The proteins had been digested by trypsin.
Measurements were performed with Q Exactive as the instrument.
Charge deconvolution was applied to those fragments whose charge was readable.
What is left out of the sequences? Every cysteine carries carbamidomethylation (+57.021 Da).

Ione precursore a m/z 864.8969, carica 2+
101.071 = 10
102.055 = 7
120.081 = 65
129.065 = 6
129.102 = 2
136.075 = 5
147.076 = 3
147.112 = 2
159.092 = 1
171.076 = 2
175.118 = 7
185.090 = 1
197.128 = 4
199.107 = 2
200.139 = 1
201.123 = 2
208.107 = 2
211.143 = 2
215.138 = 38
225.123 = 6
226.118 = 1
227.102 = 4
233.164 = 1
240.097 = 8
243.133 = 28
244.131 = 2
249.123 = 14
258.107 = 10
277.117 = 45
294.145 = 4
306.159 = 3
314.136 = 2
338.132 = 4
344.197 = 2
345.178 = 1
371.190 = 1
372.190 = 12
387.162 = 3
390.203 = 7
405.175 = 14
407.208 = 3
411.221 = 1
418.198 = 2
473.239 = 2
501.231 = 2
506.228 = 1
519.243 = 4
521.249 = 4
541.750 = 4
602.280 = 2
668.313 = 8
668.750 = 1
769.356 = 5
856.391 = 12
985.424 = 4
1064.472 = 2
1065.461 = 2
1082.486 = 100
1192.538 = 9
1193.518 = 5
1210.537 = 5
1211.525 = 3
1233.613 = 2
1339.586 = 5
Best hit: EIFEQPESTFNTMR - confident
Mods: none
Formula: C75H113N19O26S
Calculated mass: 1727.7825 Da
Precursor error: -1.9 ppm
Bonds covered: 12 of 13
Protein: glutamine--fructose-6-phosphate transaminase (isomerizing) (DASC09_026500, A0AAV5QLC1)
Residues the ladder does not order: E1-I2
Ion assignments:
y9+: 1082.486
immonium F: 120.081
int FE: 277.117
a2+: 215.138
b2+: 243.133
int FEQ: 405.175
int TF: 249.123
b3-H2O+: 372.190
y7+: 856.391
immonium Q: 101.071
int EQ: 258.107
y10-H2O+: 1192.538
int EQ-H2O: 240.097
y5+: 668.313
a1+: 102.055
y1+: 175.118
b3+: 390.203
b2-H2O+: 225.123
y10-NH3+: 1193.518
y10+: 1210.537
y6+: 769.356
y11+: 1339.586
y4+: 521.249
b4+: 519.243
y8+: 985.424
int PE: 227.102
y9++: 541.750
int FEQ-H2O: 387.162
y3+: 407.208
y2+: 306.159
b4-H2O+: 501.231
y9-NH3+: 1065.461
int PE-CO: 199.107
int PES: 314.136
y9-H2O+: 1064.472
int QP: 226.118